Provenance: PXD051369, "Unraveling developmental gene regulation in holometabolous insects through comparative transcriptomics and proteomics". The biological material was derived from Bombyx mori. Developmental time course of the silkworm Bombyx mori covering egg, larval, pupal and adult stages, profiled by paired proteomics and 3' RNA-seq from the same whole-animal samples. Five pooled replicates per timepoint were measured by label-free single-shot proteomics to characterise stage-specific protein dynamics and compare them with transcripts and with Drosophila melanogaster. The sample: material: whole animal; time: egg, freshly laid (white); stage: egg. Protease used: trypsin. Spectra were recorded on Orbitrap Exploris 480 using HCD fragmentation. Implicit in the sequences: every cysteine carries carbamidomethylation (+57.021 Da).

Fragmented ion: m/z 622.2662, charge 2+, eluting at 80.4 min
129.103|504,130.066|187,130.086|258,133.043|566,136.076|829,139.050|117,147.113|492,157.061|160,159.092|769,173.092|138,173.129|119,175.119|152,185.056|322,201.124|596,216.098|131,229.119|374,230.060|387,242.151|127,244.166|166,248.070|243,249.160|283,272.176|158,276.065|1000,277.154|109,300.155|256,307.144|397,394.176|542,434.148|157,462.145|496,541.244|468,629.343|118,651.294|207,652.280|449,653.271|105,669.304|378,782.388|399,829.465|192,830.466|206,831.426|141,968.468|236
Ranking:
1. CDWIQFSCK (0.99)
Mods: only the fixed ones; Elemental formula: C54H78N14O16S2; Calculated monoisotopic mass: 1242.5162 Da; Matched intensity: 59%; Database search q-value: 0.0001
Peak annotations: 276.07 is b2 | 159.09 is immonium W | 133.04 is a1 | 394.18 is y3 | 129.10 is y1-H2O | 462.15 is b3 | 147.11 is y1 | 541.24 is y4 | 652.28 is y5-NH3 | 782.39 is y6 | 307.14 is y2 | 669.30 is y5 | 130.09 is y1-NH3 | 248.07 is a2 | 968.47 is y7 | 651.29 is y5-H2O | 434.15 is a3 | 242.15 is int IQ